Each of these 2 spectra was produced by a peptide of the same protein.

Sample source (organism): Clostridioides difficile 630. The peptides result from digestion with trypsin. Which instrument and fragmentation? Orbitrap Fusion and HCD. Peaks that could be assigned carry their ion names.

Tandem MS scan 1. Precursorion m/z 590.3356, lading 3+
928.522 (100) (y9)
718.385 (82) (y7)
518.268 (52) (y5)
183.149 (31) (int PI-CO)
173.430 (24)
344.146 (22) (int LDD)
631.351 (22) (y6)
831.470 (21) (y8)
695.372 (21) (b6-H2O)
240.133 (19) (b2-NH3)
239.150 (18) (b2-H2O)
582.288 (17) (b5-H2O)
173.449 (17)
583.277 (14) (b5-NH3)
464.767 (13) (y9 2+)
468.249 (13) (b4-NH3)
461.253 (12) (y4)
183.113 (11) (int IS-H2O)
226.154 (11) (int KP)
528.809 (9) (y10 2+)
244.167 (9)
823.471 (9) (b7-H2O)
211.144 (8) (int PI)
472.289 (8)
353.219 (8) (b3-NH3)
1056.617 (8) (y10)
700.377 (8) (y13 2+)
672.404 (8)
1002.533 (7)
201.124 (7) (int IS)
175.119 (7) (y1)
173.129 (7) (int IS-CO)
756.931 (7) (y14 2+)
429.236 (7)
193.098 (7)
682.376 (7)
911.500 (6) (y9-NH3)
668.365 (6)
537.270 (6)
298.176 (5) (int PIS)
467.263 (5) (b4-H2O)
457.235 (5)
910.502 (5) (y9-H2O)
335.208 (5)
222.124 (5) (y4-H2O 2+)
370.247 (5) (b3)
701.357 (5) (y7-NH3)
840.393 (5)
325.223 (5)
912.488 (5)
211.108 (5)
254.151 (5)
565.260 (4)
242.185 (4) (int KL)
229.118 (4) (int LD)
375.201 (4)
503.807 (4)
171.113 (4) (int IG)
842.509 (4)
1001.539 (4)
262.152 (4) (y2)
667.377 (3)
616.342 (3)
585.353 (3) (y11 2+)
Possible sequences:
1. QKLDDIKPISIGQASR [0.99]

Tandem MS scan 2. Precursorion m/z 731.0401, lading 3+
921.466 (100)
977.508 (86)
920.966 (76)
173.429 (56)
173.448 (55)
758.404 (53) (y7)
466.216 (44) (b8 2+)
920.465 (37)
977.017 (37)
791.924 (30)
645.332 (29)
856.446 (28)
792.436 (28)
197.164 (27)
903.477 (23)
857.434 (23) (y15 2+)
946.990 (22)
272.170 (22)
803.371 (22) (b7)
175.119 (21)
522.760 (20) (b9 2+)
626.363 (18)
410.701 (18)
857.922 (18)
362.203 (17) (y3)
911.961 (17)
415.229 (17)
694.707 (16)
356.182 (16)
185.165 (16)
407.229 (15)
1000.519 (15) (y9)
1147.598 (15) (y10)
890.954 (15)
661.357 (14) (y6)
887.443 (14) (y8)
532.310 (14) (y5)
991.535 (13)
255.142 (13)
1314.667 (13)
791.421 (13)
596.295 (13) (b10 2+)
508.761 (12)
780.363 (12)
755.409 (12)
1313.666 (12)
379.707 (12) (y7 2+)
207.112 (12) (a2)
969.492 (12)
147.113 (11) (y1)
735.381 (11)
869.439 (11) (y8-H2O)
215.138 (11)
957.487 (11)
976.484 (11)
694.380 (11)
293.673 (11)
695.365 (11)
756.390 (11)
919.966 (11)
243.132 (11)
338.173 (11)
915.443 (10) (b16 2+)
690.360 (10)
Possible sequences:
1. FSDKTSHQLFIEPEGLNTK [0.99]

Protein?
tRNA uridine 5-carboxymethylaminomethyl modification enzyme MnmG (mnmG, Q181S8).

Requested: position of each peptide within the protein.
FSDKTSHQLFIEPEGLNTK (288-306), QKLDDIKPISIGQASR (588-603).

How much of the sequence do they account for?
covered=35; length=631 residues; coverage=6%